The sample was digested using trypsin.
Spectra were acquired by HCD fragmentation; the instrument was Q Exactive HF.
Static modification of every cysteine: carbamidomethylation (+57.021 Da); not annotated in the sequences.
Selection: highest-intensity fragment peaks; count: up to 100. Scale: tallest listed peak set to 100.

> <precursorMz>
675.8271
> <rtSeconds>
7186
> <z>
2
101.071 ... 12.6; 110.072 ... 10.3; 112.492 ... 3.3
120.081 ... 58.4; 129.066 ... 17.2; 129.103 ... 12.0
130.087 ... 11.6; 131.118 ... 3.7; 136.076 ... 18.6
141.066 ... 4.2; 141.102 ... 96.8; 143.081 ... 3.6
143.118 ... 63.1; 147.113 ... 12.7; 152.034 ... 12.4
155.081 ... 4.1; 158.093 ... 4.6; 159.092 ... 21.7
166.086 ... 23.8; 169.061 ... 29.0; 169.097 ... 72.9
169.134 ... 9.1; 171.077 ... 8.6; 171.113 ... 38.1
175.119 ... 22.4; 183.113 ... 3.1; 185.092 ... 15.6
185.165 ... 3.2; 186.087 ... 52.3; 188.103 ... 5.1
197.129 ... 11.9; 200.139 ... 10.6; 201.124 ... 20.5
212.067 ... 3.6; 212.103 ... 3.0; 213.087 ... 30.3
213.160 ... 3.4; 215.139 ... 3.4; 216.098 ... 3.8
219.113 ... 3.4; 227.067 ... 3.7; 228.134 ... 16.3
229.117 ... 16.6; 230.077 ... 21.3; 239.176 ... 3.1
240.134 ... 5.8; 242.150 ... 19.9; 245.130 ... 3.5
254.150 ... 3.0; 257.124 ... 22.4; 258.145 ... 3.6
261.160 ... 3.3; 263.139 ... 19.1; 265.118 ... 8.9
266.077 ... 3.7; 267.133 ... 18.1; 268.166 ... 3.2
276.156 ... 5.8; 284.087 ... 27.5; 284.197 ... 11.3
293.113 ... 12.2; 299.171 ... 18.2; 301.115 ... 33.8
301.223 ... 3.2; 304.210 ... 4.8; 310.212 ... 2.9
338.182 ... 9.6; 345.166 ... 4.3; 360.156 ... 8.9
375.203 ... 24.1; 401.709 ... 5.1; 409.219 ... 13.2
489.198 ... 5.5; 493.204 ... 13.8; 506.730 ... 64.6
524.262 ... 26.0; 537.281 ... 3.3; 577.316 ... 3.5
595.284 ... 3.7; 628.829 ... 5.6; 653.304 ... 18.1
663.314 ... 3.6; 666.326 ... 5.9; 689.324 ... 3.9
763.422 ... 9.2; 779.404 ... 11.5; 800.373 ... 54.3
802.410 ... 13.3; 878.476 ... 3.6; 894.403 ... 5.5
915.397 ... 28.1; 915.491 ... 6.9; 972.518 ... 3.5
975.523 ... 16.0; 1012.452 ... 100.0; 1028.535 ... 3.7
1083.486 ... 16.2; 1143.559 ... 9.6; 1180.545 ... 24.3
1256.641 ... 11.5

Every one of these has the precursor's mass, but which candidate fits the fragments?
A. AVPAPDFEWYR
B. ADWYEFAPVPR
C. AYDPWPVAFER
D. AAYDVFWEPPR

A, that is, AVPAPDFEWYR.

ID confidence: almost certain
Annotation: 1012.452 y7; 506.730 y7^2; 143.118 a2; 120.081 imm(F); 800.373 y5; 171.113 b2; 915.397 y6; 524.262 y3; 1180.545 y9; 175.119 y1; 159.092 imm(W); 136.076 imm(Y); 653.304 y4; 1083.486 y8; 338.182 y2; 360.156 internal PDF; 489.198 internal PDFE; 158.093 y1-NH3; 268.166 b3